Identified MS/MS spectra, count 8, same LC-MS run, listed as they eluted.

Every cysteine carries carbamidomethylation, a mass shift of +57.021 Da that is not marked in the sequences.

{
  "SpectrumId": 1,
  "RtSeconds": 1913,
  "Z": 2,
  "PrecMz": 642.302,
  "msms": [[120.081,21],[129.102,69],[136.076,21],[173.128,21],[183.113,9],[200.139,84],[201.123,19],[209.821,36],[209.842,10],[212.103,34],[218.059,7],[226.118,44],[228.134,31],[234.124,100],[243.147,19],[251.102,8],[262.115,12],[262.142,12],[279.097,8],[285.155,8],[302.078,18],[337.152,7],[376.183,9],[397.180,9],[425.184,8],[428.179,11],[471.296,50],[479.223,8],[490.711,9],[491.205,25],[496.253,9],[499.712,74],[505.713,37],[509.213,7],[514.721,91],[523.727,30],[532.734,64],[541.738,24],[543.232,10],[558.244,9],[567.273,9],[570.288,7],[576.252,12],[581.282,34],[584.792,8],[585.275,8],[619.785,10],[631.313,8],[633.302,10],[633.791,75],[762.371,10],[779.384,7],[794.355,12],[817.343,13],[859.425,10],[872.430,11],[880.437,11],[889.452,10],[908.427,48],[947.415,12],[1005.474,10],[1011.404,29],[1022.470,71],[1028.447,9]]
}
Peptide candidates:
#1 NFYRPTENKD | secure
Formula: C56H82N16O19
Calculated monoisotopic mass: 1282.5942 Da
Bond coverage: 7 of 9
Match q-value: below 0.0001
Ions assigned: [(120.081, "imm. F"), (136.076, "imm. Y"), (234.124, "a2+"), (262.115, "b2+"), (262.142, "y2+"), (376.183, "y3+"), (397.180, "a3+"), (425.184, "b3+"), (567.273, "b9-NH3++"), (570.288, "internal PTENK"), (581.282, "b4+"), (585.275, "y9++"), (633.302, "precursor-H2O++"), (633.791, "precursor-NH3++"), (779.384, "b6+"), (859.425, "y7+"), (880.437, "a7+"), (908.427, "b7+"), (1005.474, "y8-NH3+"), (1022.470, "b8+")]

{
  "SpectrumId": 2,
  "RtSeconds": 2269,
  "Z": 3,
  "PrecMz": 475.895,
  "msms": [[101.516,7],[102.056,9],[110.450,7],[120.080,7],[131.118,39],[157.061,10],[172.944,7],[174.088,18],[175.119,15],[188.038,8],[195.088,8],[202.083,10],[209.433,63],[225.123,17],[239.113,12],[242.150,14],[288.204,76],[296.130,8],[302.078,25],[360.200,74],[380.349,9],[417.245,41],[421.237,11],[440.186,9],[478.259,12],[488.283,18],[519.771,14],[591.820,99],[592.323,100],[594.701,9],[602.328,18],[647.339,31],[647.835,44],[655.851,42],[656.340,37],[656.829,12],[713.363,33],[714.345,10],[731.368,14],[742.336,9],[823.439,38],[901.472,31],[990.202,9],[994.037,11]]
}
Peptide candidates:
#1 NSADHGIENAEIR | secure
Formula: C57H92N20O23
Calculated monoisotopic mass: 1424.6644 Da
Bond coverage: 9 of 12
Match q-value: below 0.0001
Ions assigned: [(102.056, "imm. E"), (174.088, "a2+"), (175.119, "y1+"), (202.083, "b2+"), (288.204, "y2+"), (417.245, "y3+"), (488.283, "y4+"), (519.771, "y9++"), (602.328, "y5+"), (713.363, "y6-H2O+"), (714.345, "y6-NH3+"), (731.368, "y6+"), (901.472, "y8+")]

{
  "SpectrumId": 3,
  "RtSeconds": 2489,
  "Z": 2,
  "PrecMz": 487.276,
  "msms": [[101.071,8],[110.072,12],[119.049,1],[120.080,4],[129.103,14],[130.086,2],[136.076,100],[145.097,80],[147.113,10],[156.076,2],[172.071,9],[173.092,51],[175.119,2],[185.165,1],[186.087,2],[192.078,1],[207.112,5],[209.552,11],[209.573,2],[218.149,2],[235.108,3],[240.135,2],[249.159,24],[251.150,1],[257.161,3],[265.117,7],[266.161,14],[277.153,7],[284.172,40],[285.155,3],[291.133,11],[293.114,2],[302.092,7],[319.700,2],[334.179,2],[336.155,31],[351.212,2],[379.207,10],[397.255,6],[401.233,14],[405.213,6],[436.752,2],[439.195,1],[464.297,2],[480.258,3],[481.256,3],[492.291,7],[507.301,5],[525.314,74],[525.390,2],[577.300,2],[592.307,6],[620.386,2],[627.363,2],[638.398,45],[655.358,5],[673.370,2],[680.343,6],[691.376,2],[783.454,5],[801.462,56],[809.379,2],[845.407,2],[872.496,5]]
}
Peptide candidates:
#1 TAYLGAIHK | secure
Formula: C45H72N12O12
Calculated monoisotopic mass: 972.5393 Da
Bond coverage: 7 of 8
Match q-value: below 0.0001
Ions assigned: [(110.072, "imm. H"), (129.103, "y1-H2O+"), (130.086, "y1-NH3+"), (136.076, "imm. Y"), (145.097, "a2+"), (147.113, "y1+"), (173.092, "b2+"), (207.112, "internal AY-CO"), (235.108, "internal AY"), (249.159, "internal YL-CO"), (251.150, "internal IH"), (266.161, "y2-H2O+"), (277.153, "internal YL"), (284.172, "y2+"), (319.700, "y6++"), (336.155, "b3+"), (379.207, "internal GAIH"), (397.255, "y3+"), (401.233, "y7++"), (405.213, "internal AYLG"), (436.752, "y8++"), (525.314, "y5+"), (577.300, "b6+"), (638.398, "y6+"), (801.462, "y7+"), (872.496, "y8+")]

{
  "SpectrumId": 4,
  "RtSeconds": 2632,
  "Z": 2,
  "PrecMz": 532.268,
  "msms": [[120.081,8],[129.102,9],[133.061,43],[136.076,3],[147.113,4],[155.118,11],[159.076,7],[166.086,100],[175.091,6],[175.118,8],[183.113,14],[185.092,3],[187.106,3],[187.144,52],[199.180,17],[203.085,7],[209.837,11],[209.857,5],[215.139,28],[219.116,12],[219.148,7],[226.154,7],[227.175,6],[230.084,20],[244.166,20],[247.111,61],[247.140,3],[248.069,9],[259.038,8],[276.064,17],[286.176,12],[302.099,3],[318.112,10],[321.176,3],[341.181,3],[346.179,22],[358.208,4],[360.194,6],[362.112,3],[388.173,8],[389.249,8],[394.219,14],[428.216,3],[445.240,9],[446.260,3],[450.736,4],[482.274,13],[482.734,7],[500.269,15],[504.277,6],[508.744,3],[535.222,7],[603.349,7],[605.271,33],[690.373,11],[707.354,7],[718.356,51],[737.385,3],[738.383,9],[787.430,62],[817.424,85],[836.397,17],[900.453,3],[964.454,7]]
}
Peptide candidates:
#1 VM(ox)VICSNPK | secure
Formula: C44H78N12O14S2
Calculated monoisotopic mass: 1062.5202 Da
Bond coverage: 8 of 8
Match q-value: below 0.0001
Ions assigned: [(129.102, "y1-H2O+"), (147.113, "y1+"), (183.113, "b2-CH4SO+"), (219.116, "a2+"), (226.154, "y2-H2O+"), (244.166, "y2+"), (247.111, "b2+"), (341.181, "y3-NH3+"), (346.179, "b3+"), (358.208, "y3+"), (360.194, "internal M(ox)VI"), (362.112, "internal CSN"), (428.216, "y4-NH3+"), (445.240, "y4+"), (450.736, "y8-CH4SO++"), (482.734, "y8++"), (500.269, "precursor-CH4SO++"), (605.271, "y5+"), (718.356, "y6+"), (817.424, "y7+"), (964.454, "y8+")]

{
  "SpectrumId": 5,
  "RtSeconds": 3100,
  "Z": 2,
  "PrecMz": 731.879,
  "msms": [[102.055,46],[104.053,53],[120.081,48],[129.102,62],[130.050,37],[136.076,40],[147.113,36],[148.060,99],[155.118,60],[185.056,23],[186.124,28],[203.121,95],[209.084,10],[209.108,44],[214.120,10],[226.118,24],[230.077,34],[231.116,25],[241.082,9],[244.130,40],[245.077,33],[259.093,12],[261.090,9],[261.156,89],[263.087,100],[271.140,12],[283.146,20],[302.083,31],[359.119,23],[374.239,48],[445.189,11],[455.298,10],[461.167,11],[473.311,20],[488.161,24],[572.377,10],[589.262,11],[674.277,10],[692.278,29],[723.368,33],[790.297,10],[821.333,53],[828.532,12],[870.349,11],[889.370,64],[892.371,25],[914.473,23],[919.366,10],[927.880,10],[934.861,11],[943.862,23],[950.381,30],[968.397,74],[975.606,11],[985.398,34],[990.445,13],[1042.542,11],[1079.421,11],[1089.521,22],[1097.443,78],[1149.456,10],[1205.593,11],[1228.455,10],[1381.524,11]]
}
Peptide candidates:
#1 NDEEFKQVVINK | secure
Formula: C64H103N17O22
Calculated monoisotopic mass: 1461.7464 Da
Bond coverage: 9 of 11
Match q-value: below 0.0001
Ions assigned: [(102.055, "imm. E"), (120.081, "imm. F"), (129.102, "y1-H2O+"), (147.113, "y1+"), (230.077, "b2+"), (244.130, "y2-NH3+"), (261.156, "y2+"), (359.119, "b3+"), (374.239, "y3+"), (455.298, "y4-H2O+"), (473.311, "y4+"), (488.161, "b4+"), (572.377, "y5+"), (723.368, "precursor-NH3++"), (828.532, "y7+"), (975.606, "y8+"), (990.445, "b8+"), (1089.521, "b9+")]

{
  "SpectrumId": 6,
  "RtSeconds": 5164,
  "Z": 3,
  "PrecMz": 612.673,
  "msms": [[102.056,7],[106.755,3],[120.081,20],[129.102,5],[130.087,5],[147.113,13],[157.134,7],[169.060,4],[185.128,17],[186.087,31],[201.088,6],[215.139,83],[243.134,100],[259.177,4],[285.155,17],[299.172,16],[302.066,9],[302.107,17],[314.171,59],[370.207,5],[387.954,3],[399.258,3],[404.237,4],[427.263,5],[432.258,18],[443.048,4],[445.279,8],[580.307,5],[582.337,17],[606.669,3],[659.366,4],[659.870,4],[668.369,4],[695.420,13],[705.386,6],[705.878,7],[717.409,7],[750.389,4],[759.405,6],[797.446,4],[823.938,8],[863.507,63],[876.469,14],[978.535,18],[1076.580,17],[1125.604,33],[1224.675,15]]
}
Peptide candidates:
#1 IEALGQVFDPALHQAVK | secure
Formula: C84H134N22O24
Calculated monoisotopic mass: 1834.9941 Da
Bond coverage: 11 of 16
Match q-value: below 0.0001
Ions assigned: [(102.056, "imm. E"), (120.081, "imm. F"), (129.102, "y1-H2O+"), (130.087, "y1-NH3+"), (147.113, "y1+"), (157.134, "internal AL-CO"), (185.128, "internal AL"), (186.087, "internal GQ"), (201.088, "internal EA"), (215.139, "a2+"), (243.134, "b2+"), (285.155, "internal GQV"), (299.172, "internal LGQ"), (314.171, "b3+"), (370.207, "internal ALGQ"), (427.263, "y4-H2O+"), (432.258, "y8++"), (445.279, "y4+"), (582.337, "y5+"), (606.669, "precursor-H2O+++"), (695.420, "y6+"), (705.386, "y13++"), (797.446, "y15++"), (863.507, "y8+"), (978.535, "y9+"), (1125.604, "y10+"), (1224.675, "y11+")]

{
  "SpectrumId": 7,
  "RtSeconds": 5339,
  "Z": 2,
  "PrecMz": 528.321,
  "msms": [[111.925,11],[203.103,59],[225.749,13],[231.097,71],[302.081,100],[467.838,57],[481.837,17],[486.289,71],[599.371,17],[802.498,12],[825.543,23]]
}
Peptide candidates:
#1 TELLLPEIK | probable
Formula: C49H86N10O15
Calculated monoisotopic mass: 1054.6274 Da
Bond coverage: 3 of 8
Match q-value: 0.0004
Ions assigned: [(203.103, "a2+"), (231.097, "b2+"), (486.289, "y4+"), (599.371, "y5+"), (825.543, "y7+")]

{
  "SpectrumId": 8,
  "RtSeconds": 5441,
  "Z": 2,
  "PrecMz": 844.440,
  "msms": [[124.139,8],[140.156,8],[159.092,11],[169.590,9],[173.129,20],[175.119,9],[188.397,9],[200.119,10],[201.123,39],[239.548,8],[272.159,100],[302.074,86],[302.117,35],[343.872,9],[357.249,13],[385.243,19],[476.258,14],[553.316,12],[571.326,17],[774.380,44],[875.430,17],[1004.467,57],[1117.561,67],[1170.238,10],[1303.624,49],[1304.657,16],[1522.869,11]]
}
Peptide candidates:
#1 TVALWIETPSNPTMK | secure
Formula: C76H122N18O23S
Calculated monoisotopic mass: 1686.8651 Da
Bond coverage: 8 of 14
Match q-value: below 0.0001
Ions assigned: [(159.092, "imm. W"), (173.129, "a2+"), (201.123, "b2+"), (272.159, "b3+"), (357.249, "a4+"), (385.243, "b4+"), (476.258, "y4+"), (553.316, "b5-H2O+"), (571.326, "b5+"), (774.380, "y7+"), (875.430, "y8+"), (1004.467, "y9+"), (1117.561, "y10+"), (1303.624, "y11+")]

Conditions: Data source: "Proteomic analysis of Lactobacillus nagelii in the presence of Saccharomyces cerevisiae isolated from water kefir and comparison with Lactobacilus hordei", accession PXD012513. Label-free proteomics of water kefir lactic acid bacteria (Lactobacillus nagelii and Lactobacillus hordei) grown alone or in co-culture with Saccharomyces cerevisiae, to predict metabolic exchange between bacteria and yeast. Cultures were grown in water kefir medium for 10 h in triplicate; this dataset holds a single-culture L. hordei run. Sample details: organism: Liquorilactobacillus hordei; strain: TMW 1.1822; material: whole culture cells; treatment: none (single culture); time: 10 hour; medium: water kefir medium. The peptides result from digestion with trypsin. Acquired on Q Exactive HF with HCD.